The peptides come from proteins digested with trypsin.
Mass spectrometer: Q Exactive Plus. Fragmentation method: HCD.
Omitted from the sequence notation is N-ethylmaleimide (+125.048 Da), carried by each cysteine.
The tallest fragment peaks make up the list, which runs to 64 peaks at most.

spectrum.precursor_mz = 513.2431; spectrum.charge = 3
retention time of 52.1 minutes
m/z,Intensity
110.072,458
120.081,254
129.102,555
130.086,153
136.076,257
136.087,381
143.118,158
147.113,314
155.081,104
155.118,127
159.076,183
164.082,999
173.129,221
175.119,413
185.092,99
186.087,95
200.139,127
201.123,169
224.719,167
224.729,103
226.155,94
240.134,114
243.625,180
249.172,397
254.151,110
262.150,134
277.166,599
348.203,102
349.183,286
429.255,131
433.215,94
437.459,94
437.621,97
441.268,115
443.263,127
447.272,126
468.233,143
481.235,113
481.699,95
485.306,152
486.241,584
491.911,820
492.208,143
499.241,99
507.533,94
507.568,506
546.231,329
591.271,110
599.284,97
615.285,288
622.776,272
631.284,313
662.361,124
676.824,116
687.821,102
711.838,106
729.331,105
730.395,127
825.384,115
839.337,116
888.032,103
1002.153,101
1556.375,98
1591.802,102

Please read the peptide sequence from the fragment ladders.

Converting the precursor at m/z 513.2431 (3+) to neutral mass gives 1536.707 Da.

y ladder from the C-terminus, baseline water + proton = 19.018:
y1 175.119: +156.101 = R
y2 262.150: +87.031 = S
y3 349.183: +87.033 = S
y4 486.241: +137.058 = H
y5 615.285: +129.044 = E
y6 729.331: +114.046 = N
From the final y ion to the whole peptide (MH+): 808.38 = a stretch of undetermined residues

The b ladder begins at 1.007 (a proton) and is read from the N-terminus:
b1 164.082: +163.075 = perhaps Y
b2 277.166: +113.084 = L/I
b3 348.203: +71.037 = A
b4 447.272: +99.069 = V
b6 662.361: +215.089 = a gap that fits N + T, or Q + S (order open)

Joining the ladders at b 662.361 and y 729.331: 147.03 = M(+15.99)

Sequence with mass gaps: [gap 163.075]LAV[gap 215.089]M[Oxidation]NEHSSR. L is written for L/I.

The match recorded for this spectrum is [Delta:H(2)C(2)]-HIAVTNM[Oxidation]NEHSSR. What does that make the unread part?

Gap 163.075 -> [Delta:H(2)C(2)]-H (163.075)
Gap 215.089 -> TN (215.091)
The whole peptide comes to 1536.710 Da, against 1536.707 measured.

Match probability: 0.85
Labelled peaks:
164.082: b(1)
491.911: p-CH4SO+++
277.166: b(2)
486.241: y(4)
507.568: p-NH3+++
110.072: Imm-H
175.119: y(1)
249.172: a(2)
136.087: a(1)
546.231: y(9)++
631.284: y(11)++
615.285: y(5)
349.183: y(3)
622.776: y(11)-NH3++
173.129: int(VT-CO)
243.625: y(4)++
201.123: int(VT)
468.233: y(4)-H2O
262.150: y(2)
447.272: b(4)
662.361: b(6)
729.331: y(6)
687.821: y(12)++
348.203: b(3)
599.284: y(11)-CH4SO++